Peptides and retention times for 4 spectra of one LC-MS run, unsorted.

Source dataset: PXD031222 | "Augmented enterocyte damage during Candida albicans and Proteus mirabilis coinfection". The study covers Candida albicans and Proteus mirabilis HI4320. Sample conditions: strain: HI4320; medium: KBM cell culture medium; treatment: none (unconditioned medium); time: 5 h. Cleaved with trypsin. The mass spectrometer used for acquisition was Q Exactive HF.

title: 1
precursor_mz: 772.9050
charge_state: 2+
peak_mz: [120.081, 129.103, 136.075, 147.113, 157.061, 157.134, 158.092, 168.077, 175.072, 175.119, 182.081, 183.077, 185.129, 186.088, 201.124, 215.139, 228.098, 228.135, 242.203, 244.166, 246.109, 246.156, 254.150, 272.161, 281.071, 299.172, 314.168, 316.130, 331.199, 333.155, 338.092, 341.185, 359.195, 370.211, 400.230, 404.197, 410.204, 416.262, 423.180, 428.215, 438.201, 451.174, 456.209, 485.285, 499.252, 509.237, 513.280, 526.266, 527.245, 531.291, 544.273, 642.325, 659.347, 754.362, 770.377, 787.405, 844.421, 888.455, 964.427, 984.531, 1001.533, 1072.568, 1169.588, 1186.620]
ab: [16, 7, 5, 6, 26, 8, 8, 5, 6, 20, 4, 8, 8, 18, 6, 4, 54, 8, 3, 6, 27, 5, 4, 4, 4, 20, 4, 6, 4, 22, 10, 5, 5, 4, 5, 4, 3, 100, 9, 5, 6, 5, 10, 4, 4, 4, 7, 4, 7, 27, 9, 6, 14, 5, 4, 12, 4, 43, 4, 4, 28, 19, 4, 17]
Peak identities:
175.119 → y1 +R
246.156 → y2 +A
416.262 → y4 +GL
531.291 → y5 +N[Deamidated]
659.347 → y6 +Q
787.405 → y7 +Q
888.455 → y8 +T
1001.533 → y9 +L
1072.568 → y10 +A
1186.620 → y11 +N
175.072 → b2 +SS
246.109 → b3 +A
359.195 → b4 +L
544.273 → b6 +NA
158.092 → y1-NH3
642.325 → y6-NH3
770.377 → y7-NH3
1169.588 → y11-NH3
157.061 → b2-H2O
228.098 → b3-H2O
341.185 → b4-H2O
456.209 → b5-NH3
526.266 → b6-H2O
527.245 → b6-NH3
331.199 → a4
157.134 → AL-CO internal
185.129 → AL internal
186.088 → NA internal
215.139 → LT internal
228.135 → LN internal
254.150 → SAL-H2O internal
272.161 → SAL internal
299.172 → ALN internal
370.211 → ALNA internal
Call: SSALNALTQQN[Deamidated]GLAR
Confidence: 0.99
Runners-up: none in contention
RT (min): 69.9

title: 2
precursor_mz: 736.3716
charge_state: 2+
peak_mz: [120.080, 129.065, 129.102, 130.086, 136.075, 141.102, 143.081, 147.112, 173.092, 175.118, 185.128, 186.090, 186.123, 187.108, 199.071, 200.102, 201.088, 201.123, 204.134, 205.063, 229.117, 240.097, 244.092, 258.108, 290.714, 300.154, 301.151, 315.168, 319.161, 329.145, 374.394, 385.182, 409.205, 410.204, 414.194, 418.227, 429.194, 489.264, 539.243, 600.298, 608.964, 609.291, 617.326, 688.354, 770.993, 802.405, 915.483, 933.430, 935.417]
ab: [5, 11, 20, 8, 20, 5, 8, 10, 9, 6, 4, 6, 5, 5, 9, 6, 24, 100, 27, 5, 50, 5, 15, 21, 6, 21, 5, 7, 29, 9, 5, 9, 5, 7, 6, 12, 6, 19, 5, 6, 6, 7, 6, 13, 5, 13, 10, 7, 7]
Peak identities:
147.112 → y1 +K
204.134 → y2 +G
319.161 → y3 +N[Deamidated]
418.227 → y4 +V
489.264 → y5 +A
617.326 → y6 +Q
688.354 → y7 +A
802.405 → y8 +N
915.483 → y9 +L
229.117 → b2 +DI
300.154 → b3 +A
429.194 → b4 +E
129.102 → y1-H2O
130.086 → y1-NH3
186.123 → y2-H2O
187.108 → y2-NH3
301.151 → y3-H2O
600.298 → y6-NH3
539.243 → b5-H2O
201.123 → a2
173.092 → AE-CO internal
185.128 → IA internal
200.102 → AQ internal
201.088 → AE internal
240.097 → EQ-H2O internal
258.108 → EQ internal
329.145 → AEQ internal
385.182 → NAQA internal
414.194 → QAVN[Deamidated] internal
Call: DIAEQLNAQAVN[Deamidated]GK
Confidence: 0.99
Runners-up: none in contention
RT (min): 64.0

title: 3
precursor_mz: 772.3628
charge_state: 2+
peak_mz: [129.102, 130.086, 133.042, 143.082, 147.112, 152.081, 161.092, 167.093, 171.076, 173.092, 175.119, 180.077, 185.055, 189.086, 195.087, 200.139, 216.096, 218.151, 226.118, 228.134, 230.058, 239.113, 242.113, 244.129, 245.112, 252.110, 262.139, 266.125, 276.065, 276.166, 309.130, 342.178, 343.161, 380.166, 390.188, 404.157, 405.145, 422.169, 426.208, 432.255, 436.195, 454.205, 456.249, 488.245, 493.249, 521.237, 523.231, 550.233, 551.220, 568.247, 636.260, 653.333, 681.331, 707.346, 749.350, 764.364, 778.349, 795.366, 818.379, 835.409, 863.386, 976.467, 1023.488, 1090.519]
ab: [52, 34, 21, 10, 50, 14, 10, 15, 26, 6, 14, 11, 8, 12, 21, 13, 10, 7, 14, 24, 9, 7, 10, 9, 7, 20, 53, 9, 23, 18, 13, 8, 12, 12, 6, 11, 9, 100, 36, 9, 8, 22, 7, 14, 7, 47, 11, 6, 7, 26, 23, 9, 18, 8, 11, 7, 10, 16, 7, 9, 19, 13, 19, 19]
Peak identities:
147.112 → y1 +K
262.139 → y2 +D
422.169 → y3 +C[Carbamidomethyl]
521.237 → y4 +V
636.260 → y5 +D
749.350 → y6 +L
863.386 → y7 +N
976.467 → y8 +L
1090.519 → y9 +N
189.086 → b2 +ST
454.205 → b5 +AGH
568.247 → b6 +N
681.331 → b7 +L
795.366 → b8 +N
1023.488 → b10 +LD
129.102 → y1-H2O
130.086 → y1-NH3
244.129 → y2-H2O
245.112 → y2-NH3
404.157 → y3-H2O
405.145 → y3-NH3
171.076 → b2-H2O
242.113 → b3-H2O
436.195 → b5-H2O
550.233 → b6-H2O
551.220 → b6-NH3
778.349 → b8-NH3
161.092 → a2
426.208 → a5
653.333 → a7
167.093 → GH-CO internal
173.092 → TA internal
195.087 → GH internal
200.139 → NL-CO internal
228.134 → NL internal
252.110 → HN internal
266.125 → AGH internal
276.065 → C[Carbamidomethyl]D internal
309.130 → GHN internal
342.178 → NLN internal
343.161 → NLD internal
380.166 → AGHN internal
133.042 → C(cam) immonium
Call: STAGHNLNLDVC[Carbamidomethyl]DK
Confidence: 0.99
Runners-up: none in contention
RT (min): 30.4

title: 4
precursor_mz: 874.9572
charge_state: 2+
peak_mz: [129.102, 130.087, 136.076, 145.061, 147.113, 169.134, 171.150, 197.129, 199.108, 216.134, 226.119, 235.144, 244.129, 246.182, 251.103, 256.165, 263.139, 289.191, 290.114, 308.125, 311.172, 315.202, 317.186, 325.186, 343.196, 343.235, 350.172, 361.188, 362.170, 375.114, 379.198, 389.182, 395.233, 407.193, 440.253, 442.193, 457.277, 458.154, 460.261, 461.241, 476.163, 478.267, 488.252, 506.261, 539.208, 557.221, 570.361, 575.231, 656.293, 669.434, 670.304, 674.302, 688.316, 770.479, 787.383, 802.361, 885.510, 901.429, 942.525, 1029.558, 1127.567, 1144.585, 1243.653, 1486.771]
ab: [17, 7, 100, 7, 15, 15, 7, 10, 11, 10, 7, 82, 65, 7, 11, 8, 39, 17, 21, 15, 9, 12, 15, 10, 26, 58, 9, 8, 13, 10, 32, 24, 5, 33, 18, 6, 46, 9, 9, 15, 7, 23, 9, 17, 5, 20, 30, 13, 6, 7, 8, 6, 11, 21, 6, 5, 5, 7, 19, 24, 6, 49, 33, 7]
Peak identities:
147.113 → y1 +K
246.182 → y2 +V
343.235 → y3 +P
457.277 → y4 +N
570.361 → y5 +L
669.434 → y6 +V
770.479 → y7 +T
885.510 → y8 +D
942.525 → y9 +G
1029.558 → y10 +S
1144.585 → y11 +N[Deamidated]
1243.653 → y12 +V
1486.771 → y15 +SGV
263.139 → b2 +VY
350.172 → b3 +S
407.193 → b4 +G
506.261 → b5 +V
129.102 → y1-H2O
130.087 → y1-NH3
440.253 → y4-NH3
1127.567 → y11-NH3
389.182 → b4-H2O
488.252 → b5-H2O
235.144 → a2
379.198 → a4
478.267 → a5
145.061 → SG internal
169.134 → PV-CO internal
197.129 → PV internal
226.119 → SGV-H2O internal
244.129 → SGV internal
251.103 → YS internal
256.165 → GVV internal
290.114 → YSG-H2O internal
308.125 → YSG internal
311.172 → NPV internal
325.186 → LNP internal
343.196 → SGVV internal
375.114 → N[Deamidated]SGD internal
136.076 → Y immonium
Call: VYSGVVN[Deamidated]SGDTVLNPVK
Confidence: 0.99
Runners-up: none in contention
RT (min): 86.2